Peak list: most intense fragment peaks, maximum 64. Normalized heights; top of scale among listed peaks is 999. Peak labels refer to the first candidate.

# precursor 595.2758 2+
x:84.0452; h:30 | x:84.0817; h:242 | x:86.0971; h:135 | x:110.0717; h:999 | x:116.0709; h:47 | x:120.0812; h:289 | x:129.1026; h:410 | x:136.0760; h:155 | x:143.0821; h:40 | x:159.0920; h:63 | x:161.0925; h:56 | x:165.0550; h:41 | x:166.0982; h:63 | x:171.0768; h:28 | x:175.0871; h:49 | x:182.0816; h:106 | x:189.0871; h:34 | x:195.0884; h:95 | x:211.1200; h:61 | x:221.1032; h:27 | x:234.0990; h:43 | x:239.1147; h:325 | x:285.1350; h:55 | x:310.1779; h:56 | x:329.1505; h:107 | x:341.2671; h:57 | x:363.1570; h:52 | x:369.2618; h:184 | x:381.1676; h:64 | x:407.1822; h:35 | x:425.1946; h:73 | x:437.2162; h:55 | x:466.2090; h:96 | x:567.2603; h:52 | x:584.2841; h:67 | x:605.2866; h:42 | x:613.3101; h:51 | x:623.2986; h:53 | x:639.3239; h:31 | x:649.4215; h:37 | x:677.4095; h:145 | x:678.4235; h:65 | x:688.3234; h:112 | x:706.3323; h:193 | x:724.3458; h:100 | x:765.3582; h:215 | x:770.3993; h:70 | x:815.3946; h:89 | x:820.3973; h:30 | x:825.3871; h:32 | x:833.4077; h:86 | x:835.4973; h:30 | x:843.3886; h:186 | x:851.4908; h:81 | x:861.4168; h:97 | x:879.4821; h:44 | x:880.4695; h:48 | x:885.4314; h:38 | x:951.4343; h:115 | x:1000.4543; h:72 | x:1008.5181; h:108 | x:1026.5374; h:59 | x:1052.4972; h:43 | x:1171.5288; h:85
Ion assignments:
182.0816: y1 +Y
329.1505: y2 +F
466.2090: y3 +H
567.2603: y4 +T
765.3582: y6 +PT
951.4343: y7 +W
1052.4972: y8 +T
239.1147: b2 +HT
425.1946: b3 +W
623.2986: b5 +PT
724.3458: b6 +T
861.4168: b7 +H
221.1032: b2-H2O
407.1822: b3-H2O
605.2866: b5-H2O
706.3323: b6-H2O
843.3886: b7-H2O
211.1200: a2
833.4077: a7
285.1350: internal HF
437.2162: internal PTTH
584.2841: internal PTTHF
110.0717: immonium H
120.0812: immonium F
136.0760: immonium Y
159.0920: immonium W
Candidates, best first:
- HTWPTTHFY - confident, 99%
Calculated monoisotopic mass: 1188.5352 Da; Mass error: +1.5 ppm; Bond coverage: 7 of 8; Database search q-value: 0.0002; Source protein: Cyclin-dependent kinase 2-interacting protein (CINP, Q9BW66); Measured neutral mass: 1188.537 Da; Order not fixed by the main ion series: P4-T5

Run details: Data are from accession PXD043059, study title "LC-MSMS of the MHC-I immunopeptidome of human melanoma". The sample originates from Homo sapiens. Conditions of this sample: extract: MHC class I immunoprecipitated peptides. The peptides were measured without protease digestion. The spectra were recorded on orbitrap.